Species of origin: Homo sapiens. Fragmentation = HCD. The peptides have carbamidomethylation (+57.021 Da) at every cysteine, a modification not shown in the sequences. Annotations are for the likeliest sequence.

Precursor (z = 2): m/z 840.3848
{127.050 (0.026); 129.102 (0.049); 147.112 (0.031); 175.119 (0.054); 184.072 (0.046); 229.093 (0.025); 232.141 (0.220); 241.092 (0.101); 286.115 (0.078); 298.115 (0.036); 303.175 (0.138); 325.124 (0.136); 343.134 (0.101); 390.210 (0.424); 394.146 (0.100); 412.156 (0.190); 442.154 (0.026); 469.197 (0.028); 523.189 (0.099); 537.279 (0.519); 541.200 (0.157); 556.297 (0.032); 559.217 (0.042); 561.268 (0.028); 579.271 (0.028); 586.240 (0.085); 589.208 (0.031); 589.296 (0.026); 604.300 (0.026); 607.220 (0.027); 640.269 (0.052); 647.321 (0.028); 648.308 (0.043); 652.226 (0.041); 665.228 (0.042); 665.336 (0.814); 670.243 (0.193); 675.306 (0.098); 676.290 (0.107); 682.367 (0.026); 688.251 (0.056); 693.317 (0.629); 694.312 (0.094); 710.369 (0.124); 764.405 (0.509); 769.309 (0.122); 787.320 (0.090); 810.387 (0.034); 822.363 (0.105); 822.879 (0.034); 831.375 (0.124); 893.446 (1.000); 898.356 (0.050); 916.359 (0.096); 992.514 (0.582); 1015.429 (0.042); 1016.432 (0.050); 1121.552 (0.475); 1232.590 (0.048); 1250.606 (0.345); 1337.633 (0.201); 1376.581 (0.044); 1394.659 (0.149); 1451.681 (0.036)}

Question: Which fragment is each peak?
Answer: y1 = 175.119, y2 = 232.141, y3 = 303.175, y4 = 390.210, y5 = 537.279, y6 = 665.336, y7 = 764.405, y8 = 893.446, y9 = 992.514, y10 = 1121.552, y11 = 1250.606, y12 = 1337.633, y13 = 1394.659, y14 = 1451.681, b4 = 229.093, b5 = 286.115, b6 = 343.134, b8 = 559.217, b9 = 688.251, b10 = 787.320, b11 = 916.359, b12 = 1015.429, y6-H2O = 647.321, y6-NH3 = 648.308, y11-H2O = 1232.590, b6-H2O = 325.124, b7-H2O = 412.156, b8-H2O = 541.200, b9-H2O = 670.243, b10-H2O = 769.309, b11-H2O = 898.356, precursor-H2O++ = 831.375, b12 isotope = 1016.432

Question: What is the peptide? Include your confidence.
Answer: GGGGGGSEEVEVQFSAGR (prob. 0.99)

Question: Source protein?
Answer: Carnosine N-methyltransferase (CARNMT1, Q8N4J0), residues 19 to 36.